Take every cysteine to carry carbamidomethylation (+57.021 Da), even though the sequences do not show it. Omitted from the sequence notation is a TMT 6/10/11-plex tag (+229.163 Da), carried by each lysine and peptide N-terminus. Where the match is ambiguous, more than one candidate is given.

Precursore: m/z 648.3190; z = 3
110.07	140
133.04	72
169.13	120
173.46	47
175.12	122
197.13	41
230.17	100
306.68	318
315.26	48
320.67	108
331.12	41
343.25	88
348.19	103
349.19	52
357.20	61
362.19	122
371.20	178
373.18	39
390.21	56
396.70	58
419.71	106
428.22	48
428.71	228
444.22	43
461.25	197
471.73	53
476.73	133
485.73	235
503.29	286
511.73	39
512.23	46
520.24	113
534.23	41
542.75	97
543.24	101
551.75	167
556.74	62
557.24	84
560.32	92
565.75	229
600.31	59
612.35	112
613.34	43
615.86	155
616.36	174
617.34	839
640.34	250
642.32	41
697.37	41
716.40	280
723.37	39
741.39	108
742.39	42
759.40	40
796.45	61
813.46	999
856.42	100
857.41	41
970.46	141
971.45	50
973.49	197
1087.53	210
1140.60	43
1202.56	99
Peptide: ICHTN[Deamidated]NCPVGVASQR 0.98
PTMs: deamidation on N5 | Molecular formula: C76[13C]4H132N25[15N]O26S2 | Monoisotopic mass: 1941.9352 Da | Intensity explained: 76% | Bonds covered: 13 of 14 | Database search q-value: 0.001
Ion assignments: 175.12 y(1); 390.21 y(3); 461.25 y(4); 560.32 y(5); 617.34 y(6); 716.40 y(7); 813.46 y(8); 973.49 y(9); 1087.53 y(10); 1202.56 y(11); 534.23 y(14) 3+; 343.25 b(1); 503.29 b(2); 640.34 b(3); 320.67 b(3) 2+; 741.39 b(4); 371.20 b(4) 2+; 856.42 b(5); 428.71 b(5) 2+; 970.46 b(6); 485.73 b(6) 2+; 565.75 b(7) 2+; 373.18 y(3)-NH3; 444.22 y(4)-NH3; 600.31 y(6)-NH3; 362.19 b(4)-H2O 2+; 419.71 b(5)-H2O 2+; 476.73 b(6)-H2O 2+; 556.74 b(7)-H2O 2+; 557.24 b(7)-NH3 2+; 315.26 a(1); 612.35 a(3); 642.32 precursor-H2O 3+; 169.13 internal-PV-CO; 197.13 internal-PV; 331.12 internal-TN[Deamidated]N; 110.07 imm. H; 133.04 imm. C(cam); 230.17 whole tag

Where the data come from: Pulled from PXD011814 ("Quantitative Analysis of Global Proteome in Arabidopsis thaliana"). Organism(s): Arabidopsis thaliana. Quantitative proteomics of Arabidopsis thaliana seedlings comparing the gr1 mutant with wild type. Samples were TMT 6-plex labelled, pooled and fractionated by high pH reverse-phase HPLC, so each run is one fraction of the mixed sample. Conditions of this sample: material: seedling. Protein cleavage by trypsin. Fragmentation: HCD; instrument: Q Exactive.